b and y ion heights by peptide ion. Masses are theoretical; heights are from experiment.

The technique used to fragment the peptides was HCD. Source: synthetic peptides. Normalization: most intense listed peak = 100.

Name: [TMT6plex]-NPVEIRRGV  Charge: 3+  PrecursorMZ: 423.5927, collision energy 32
(729.437,1) "y6", (669.377,28) "b4", (600.394,1) "y5", (540.334,11) "b3", (469.785,1) "b6^2",
(463.283,11) "y8^2", (441.266,7) "b2", (414.756,2) "y7^2", (344.213,100) "b1", (331.209,4) "y3",
(300.701,78) "y5^2"

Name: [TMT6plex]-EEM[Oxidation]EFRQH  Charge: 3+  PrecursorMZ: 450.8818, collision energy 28
(764.333,25) "b4", (716.347,24) "y5", (635.291,17) "b3", (598.284,86) "b7^2", (587.305,44) "y4",
(534.255,53) "b6^2", (496.716,3) "y7^2", (488.255,70) "b2", (440.236,23) "y3", (432.195,7) "y6^2",
(359.213,15) "b1", (358.677,4) "y5^2", (294.156,48) "y4^2", (156.077,100) "y1"

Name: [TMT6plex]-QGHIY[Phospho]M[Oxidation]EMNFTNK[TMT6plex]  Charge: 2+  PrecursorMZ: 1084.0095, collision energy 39
(1112.561,4) "y7", (983.518,6) "y6", (908.423,18) "b5", (852.478,16) "y5", (738.435,18) "y4",
(665.393,50) "b4", (591.366,30) "y3", (552.309,100) "b3", (490.319,42) "y2", (415.250,45) "b2",
(376.276,51) "y1", (358.229,59) "b1"

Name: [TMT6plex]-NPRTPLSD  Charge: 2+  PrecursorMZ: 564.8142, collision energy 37
(908.552,5) "b6", (785.415,75) "y7", (698.415,5) "b4", (597.367,9) "b3", (532.261,10) "y5",
(498.295,79) "b7^2", (454.779,45) "b6^2", (431.214,36) "y4", (398.237,9) "b5^2", (349.711,30) "b4^2",
(344.213,100) "b1", (334.161,5) "y3", (221.077,53) "y2", (134.045,9) "y1"

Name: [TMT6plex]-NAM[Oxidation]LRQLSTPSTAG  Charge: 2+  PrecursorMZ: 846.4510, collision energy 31
(1260.693,33) "b9", (808.935,67) "b13^2", (773.416,83) "b12^2", (722.893,33) "b11^2", (630.850,50) "b9^2",
(580.326,17) "b8^2", (432.209,100) "y5", (344.213,33) "b1"

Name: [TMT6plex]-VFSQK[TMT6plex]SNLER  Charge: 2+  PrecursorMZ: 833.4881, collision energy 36
(1491.857,63) "b9", (1362.815,9) "b8", (1337.737,85) "y9", (1249.730,14) "b7", (1190.669,36) "y8",
(1135.688,7) "b6", (1103.637,12) "y7", (1048.656,11) "b5", (975.578,9) "y6", (746.432,47) "b9^2",
(691.398,8) "b4", (681.911,16) "b8^2", (669.372,25) "y9^2", (625.369,20) "b7^2", (618.321,19) "y5",
(595.838,8) "y8^2", (568.347,9) "b6^2", (563.339,10) "b3", (531.289,9) "y4", (524.831,5) "b5^2",
(476.307,27) "b2", (417.246,10) "y3", (329.239,87) "b1", (304.162,9) "y2", (175.119,100) "y1"

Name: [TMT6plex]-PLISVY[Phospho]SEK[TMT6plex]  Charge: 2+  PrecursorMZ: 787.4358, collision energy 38
(1247.649,6) "y8", (1198.596,4) "b8", (1134.565,12) "y7", (1069.553,2) "b7", (1021.480,47) "y6",
(982.521,5) "b6", (934.448,11) "y5", (835.380,21) "y4", (640.423,32) "b4", (592.350,25) "y3",
(553.391,76) "b3", (505.318,13) "y2", (440.307,100) "b2", (376.276,60) "y1", (327.223,5) "b1"

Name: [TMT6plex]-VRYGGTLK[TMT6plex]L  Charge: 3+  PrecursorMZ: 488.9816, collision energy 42
(980.598,12) "y7", (976.578,27) "b7", (863.494,13) "b6", (817.534,15) "y6", (762.446,4) "b5",
(760.513,9) "y5", (703.492,8) "y4", (648.403,3) "b3", (602.444,38) "y3", (568.853,6) "y8^2",
(489.360,100) "y2", (488.793,19) "b7^2", (485.340,8) "b2", (432.250,25) "b6^2", (381.727,8) "b5^2",
(353.216,6) "b4^2", (329.239,48) "b1", (324.705,3) "b3^2", (245.184,1) "y2^2", (243.174,64) "b2^2",
(132.102,21) "y1"

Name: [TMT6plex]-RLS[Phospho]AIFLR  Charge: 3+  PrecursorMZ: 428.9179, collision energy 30
(619.393,52) "y5", (555.817,11) "b7^2", (548.355,34) "y4", (499.275,27) "b6^2", (435.271,100) "y3",
(425.741,35) "b5^2", (369.199,3) "b4^2", (333.681,22) "b3^2", (288.203,17) "y2", (274.681,5) "y4^2",
(250.181,10) "b2^2", (218.139,6) "y3^2", (193.639,29) "b1^2", (175.119,51) "y1"

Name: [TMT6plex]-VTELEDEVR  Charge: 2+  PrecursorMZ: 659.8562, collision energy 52
(990.474,1) "y8", (916.482,6) "b6", (801.456,5) "b5", (760.384,3) "y6", (672.413,12) "b4",
(647.299,1) "y5", (559.329,56) "b3", (518.257,7) "y4", (430.286,24) "b2", (403.230,20) "y3",
(329.239,32) "b1", (274.187,58) "y2", (175.119,100) "y1"

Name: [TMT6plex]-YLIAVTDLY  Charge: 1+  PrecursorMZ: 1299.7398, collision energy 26
(1118.666,74) "b8", (1005.582,100) "b7", (907.513,1) "y8", (890.555,34) "b6", (789.507,87) "b5",
(690.439,63) "b4", (619.402,50) "b3", (506.318,24) "b2", (393.234,11) "b1"

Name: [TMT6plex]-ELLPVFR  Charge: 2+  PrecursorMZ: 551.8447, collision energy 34
(928.570,15) "b6", (781.502,49) "b5", (744.477,23) "y6", (682.434,7) "b4", (631.393,12) "y5",
(585.381,100) "b3", (518.309,22) "y4", (472.297,30) "b2", (421.256,1) "y3", (359.213,34) "b1",
(322.187,7) "y2", (175.119,75) "y1"

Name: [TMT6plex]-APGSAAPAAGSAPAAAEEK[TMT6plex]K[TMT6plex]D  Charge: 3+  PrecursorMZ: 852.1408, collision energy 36
(1416.810,7) "y9", (1319.757,2) "y8", (1248.720,4) "y7", (1177.683,6) "y6", (1138.605,7) "b12",
(1127.608,10) "y20^2", (1106.646,5) "y5", (1067.568,6) "b11", (1050.571,2) "y18^2", (1032.560,1) "b19^2",
(980.536,2) "b10", (977.603,4) "y4", (971.536,4) "y16^2", (936.017,21) "y15^2", (923.515,4) "b9",
(887.491,2) "y14^2", (852.478,75) "b8", (851.972,5) "y13^2", (848.561,4) "y3", (816.454,7) "y12^2",
(787.943,4) "y11^2", (744.427,7) "y10^2", (708.909,43) "y9^2", (684.388,61) "b6", (660.382,1) "y8^2",
(624.864,7) "y7^2", (613.351,25) "b5", (589.345,5) "y6^2", (553.827,3) "y5^2", (542.314,9) "b4",
(491.303,7) "y2", (489.305,8) "y4^2", (455.282,3) "b3", (424.784,11) "y3^2", (398.260,2) "b2",
(301.207,100) "b1"

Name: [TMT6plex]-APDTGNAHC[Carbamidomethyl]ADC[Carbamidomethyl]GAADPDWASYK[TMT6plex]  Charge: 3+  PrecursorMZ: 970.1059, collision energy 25
(955.902,3) "b17^2", (907.375,100) "b16^2", (883.488,49) "y5", (856.436,76) "b7", (849.862,26) "b15^2",
(814.343,57) "b14^2", (785.399,34) "b6", (778.825,54) "b13^2", (750.314,26) "b12^2", (697.408,54) "y4",
(670.299,76) "b11^2", (626.371,62) "y3", (614.335,7) "b4", (612.785,30) "b10^2", (577.267,61) "b9^2",
(548.287,5) "y7^2", (539.339,29) "y2", (513.287,42) "b3", (497.251,48) "b8^2", (398.260,2) "b2",
(376.276,48) "y1", (301.207,59) "b1"